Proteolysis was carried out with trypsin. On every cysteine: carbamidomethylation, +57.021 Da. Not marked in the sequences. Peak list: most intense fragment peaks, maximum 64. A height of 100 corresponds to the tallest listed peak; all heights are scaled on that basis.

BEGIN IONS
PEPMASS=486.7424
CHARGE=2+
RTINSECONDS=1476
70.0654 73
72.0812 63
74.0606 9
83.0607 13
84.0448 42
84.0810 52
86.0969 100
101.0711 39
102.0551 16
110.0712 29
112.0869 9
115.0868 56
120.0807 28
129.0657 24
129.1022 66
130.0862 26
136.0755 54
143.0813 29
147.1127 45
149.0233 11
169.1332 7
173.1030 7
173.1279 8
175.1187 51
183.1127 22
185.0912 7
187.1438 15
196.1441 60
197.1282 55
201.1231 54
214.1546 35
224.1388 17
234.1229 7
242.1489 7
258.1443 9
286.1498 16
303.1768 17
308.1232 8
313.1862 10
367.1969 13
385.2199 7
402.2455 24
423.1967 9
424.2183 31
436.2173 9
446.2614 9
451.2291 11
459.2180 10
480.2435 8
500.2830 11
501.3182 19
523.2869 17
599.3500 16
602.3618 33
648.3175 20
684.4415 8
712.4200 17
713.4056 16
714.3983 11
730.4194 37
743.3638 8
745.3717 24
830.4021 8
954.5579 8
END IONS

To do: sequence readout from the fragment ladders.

The 2+ precursor at m/z 486.7424 corresponds to a neutral mass of 971.470 Da.

y series, read from the C-terminus, beginning at water plus a proton (19.018):
y1 147.1127: +128.0949 = K
y3 367.1969: +220.0842 = a gap that fits G + Y (order open)
y4 424.2183: +57.0214 = G
y5 523.2869: +99.0686 = V
y7 743.3638: +220.0769 = a gap that fits G + Y (order open)
y8 830.4021: +87.0383 = S
Taking the last y ion from MH+ leaves 142.08 = possibly A + A

That gives <142.08>S<220.0769>VG<220.0842>K; these steps do not settle the rest.

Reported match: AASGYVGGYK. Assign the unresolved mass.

142.08 = AA (calculated 142.074)
220.0769 = GY (calculated 220.085)
220.0842 = GY (calculated 220.085)
Whole peptide: calculated 971.471 Da, measured 971.470.

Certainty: 99%
Peaks accounted for: [(147.11, "y1"), (367.20, "y3"), (424.22, "y4"), (523.29, "y5"), (743.36, "y7"), (830.40, "y8"), (143.08, "b2"), (129.10, "y1-H2O"), (130.09, "y1-NH3"), (115.09, "a2"), (308.12, "SGY internal"), (72.08, "immonium V"), (84.08, "immonium K-NH3"), (136.08, "immonium Y")]